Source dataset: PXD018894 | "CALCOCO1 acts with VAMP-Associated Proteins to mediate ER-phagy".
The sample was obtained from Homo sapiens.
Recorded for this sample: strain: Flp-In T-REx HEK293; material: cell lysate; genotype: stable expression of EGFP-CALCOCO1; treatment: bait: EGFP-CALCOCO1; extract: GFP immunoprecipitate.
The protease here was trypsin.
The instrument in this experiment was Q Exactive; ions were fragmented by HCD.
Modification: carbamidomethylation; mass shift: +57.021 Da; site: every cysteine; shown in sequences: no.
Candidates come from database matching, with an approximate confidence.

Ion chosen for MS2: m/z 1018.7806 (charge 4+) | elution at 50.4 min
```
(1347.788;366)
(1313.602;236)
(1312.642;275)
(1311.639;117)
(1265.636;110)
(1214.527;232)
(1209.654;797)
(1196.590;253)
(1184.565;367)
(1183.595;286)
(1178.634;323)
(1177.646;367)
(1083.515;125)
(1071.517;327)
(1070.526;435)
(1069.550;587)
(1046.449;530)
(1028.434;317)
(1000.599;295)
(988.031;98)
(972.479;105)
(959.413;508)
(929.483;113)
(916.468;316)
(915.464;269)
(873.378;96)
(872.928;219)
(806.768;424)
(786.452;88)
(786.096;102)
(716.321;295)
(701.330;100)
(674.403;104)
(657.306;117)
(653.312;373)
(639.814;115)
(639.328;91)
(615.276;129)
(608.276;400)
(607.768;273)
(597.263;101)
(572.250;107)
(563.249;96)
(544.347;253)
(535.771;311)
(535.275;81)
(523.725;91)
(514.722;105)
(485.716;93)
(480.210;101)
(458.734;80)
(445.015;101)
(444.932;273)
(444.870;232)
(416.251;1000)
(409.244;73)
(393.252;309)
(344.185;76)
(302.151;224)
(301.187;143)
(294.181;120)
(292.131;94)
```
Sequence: (+26)-AFGPSETNESPAVVLEPPVVSM(ox)EVSEPHILETLKPATK 30%
Precursor neutral mass: 4071.093 Da
Identified fragments:
ion	m/z
int(PPV)	294.18
y3-H2O	301.19
b3	302.15
int(PPVV)	393.25
y4	416.25
y5	544.35
b6-H2O	597.26
b6	615.28
y12^2+	674.40
b7	716.32
y22^3+	806.77
b9	959.41
y9	1000.60
b10-H2O	1028.43
b10	1046.45
y22-CH4SO^2+	1177.65
y22^2+	1209.65
b12	1214.53
b13	1313.60
y12	1347.79